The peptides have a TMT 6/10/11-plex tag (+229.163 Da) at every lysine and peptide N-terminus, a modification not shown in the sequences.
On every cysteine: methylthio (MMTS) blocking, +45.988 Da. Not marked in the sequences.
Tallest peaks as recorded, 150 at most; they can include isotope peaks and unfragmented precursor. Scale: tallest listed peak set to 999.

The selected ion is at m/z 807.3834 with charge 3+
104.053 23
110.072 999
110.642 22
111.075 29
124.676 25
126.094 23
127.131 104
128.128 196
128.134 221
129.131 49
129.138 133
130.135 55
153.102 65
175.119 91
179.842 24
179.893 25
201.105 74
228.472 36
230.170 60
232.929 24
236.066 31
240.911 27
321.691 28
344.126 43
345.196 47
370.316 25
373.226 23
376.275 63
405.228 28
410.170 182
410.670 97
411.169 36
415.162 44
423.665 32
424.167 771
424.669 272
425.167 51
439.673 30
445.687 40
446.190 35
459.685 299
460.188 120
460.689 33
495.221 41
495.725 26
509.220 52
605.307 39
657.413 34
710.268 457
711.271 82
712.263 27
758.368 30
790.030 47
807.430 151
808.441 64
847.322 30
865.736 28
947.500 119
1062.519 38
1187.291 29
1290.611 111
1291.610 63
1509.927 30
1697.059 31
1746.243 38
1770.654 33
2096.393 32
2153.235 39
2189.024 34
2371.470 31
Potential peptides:
  DCTDHAVLPMDGATLAEVMR, probability 99%
Modified residues: only the fixed ones; Error: +3.2 ppm; Precursor neutral mass: 2419.128 Da; Order not shown by the fragments: C2-D4, P9-M10, G12-L15, A16-E17, V18-M19
Identified fragments: 175.119 y1+ +R; 405.228 y3+ +VM; 605.307 y5+ +AE; 947.500 y9+; 1062.519 y10+ +D; 1290.611 y12+ +PM; 345.196 b1+ +D; 710.268 b4+ +CTD; 847.322 b5+ +H; 424.167 b5++; 459.685 b6++ +A; 509.220 b7++ +V; 415.162 b5-H2O++; 344.126 internal PMD; 104.053 imm(M); 110.072 imm(H); 230.170 cleaved tag; 127.131 reporter; 128.128 reporter; 128.134 reporter; 129.131 reporter; 129.138 reporter; 130.135 reporter; 111.075 imm(H) isotope; 424.669 b5++ isotope; 425.167 b5++ 2nd isotope; 460.188 b6++ isotope; 460.689 b6++ 2nd isotope; 711.271 b4+ isotope; 1291.610 y12+ isotope

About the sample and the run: This sample is of Oryctolagus cuniculus origin. Digestion: trypsin. Acquired on Q Exactive with HCD.